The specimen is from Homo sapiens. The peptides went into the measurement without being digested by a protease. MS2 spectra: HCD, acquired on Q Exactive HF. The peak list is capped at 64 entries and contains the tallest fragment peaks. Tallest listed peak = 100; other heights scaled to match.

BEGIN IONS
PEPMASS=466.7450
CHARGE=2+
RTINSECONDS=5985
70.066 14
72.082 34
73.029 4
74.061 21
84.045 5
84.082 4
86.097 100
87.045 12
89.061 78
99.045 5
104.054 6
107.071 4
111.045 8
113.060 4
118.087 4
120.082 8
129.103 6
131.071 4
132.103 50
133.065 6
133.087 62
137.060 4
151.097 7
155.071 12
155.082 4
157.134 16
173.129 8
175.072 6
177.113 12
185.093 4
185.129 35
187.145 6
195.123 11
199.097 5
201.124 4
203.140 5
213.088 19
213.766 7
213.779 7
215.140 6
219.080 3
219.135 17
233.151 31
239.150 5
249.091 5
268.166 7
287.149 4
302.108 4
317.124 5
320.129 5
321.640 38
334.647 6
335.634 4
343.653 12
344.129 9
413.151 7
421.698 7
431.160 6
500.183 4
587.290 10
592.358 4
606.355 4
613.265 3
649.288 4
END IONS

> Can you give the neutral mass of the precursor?
Take the m/z, subtract 1.00728, multiply what remains by 2, and you get 931.475 Da.

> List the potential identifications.
LAVPDMSSL
How sure: 90%

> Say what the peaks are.
70.066 P immonium; 72.082 V immonium; 86.097 L/I immonium; 104.054 M immonium; 132.103 y1; 157.134 a2; 185.129 b2; 201.124 y2-H2O; 219.135 y2; 268.166 AVP internal; 344.129 PDM internal; 431.160 PDMS internal; 649.288 y6

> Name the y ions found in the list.
y1, y2 and y6.

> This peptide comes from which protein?
Importin subunit alpha-1 (KPNA2, P52292), residues 213 to 221.

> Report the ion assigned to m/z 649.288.
The m/z 649.288 peak is y6, meaning the last 6 residues (PDMSSL), charge 1+.